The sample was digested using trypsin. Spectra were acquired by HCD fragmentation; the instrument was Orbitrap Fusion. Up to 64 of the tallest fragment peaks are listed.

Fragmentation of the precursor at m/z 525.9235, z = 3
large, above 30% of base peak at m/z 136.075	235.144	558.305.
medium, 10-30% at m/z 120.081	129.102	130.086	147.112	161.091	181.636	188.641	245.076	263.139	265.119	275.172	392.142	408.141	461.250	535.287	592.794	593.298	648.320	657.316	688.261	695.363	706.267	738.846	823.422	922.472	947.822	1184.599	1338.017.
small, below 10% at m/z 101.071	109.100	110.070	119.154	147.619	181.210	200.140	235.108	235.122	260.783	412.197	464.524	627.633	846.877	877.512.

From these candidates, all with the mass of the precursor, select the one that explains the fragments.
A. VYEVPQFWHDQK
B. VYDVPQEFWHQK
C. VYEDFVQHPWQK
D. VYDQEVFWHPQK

VYEDFVQHPWQK, choice C.

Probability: 99%
Ions assigned: 147.112 is y1; 275.172 is y2; 461.250 is y3; 558.305 is y4; 695.363 is y5; 823.422 is y6; 535.287 is y8^2; 1184.599 is y9; 592.794 is y9^2; 657.316 is y10^2; 738.846 is y11^2; 263.139 is b2; 129.102 is y1-H2O; 130.086 is y1-NH3; 648.320 is y10-H2O^2; 235.144 is a2; 245.076 is int. ED; 392.142 is int. EDF; 408.141 is int. YED; 412.197 is int. PWQ; 101.071 is imm(Q); 110.070 is imm(H); 120.081 is imm(F); 136.075 is imm(Y); 593.298 is y9^2 iso1